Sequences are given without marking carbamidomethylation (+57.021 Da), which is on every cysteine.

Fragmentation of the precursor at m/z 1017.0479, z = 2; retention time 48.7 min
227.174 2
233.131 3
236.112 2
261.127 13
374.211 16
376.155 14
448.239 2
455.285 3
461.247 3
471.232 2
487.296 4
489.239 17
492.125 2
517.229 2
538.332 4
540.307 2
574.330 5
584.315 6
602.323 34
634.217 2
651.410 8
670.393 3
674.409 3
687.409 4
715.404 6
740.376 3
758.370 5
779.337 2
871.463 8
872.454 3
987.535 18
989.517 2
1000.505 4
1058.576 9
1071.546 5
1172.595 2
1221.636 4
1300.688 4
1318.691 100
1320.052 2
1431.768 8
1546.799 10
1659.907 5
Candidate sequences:
1) ILM(ox)LDIPYAPSELIEATK - 0.99
Mods: oxidation on M3
Calculated mass: 2032.0802 Da
Share of listed intensity explained: 83%
Bonds covered: 10 of 17
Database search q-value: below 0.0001
Taxon: Ferrimicrobium acidiphilum
Neutral mass: 2032.081 Da
Residues the ladder does not order: P10-E12, E15-K18
Annotation:
mz,ion
227.174,b2
233.131,int LM(ox)-CO
261.127,int LM(ox)
374.211,b3
376.155,int M(ox)LD
448.239,y4
487.296,b4
489.239,int LM(ox)LD
540.307,int PSELI
574.330,a5
584.315,b5-H2O
602.323,b5
651.410,b6-CH4SO
674.409,y6
687.409,a6
715.404,b6
987.535,y9
1058.576,y10
1221.636,y11
1300.688,y12-H2O
1318.691,y12
1431.768,y13
1546.799,y14
1659.907,y15

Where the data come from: Taxonomy: Ferrimicrobium acidiphilum DSM 19497. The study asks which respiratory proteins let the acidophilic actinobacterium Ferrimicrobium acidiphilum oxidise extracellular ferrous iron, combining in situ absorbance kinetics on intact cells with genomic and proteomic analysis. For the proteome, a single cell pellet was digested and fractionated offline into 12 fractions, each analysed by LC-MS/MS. For digestion, trypsin was used. The instrument was Orbitrap Fusion, and the fragmentation method was HCD.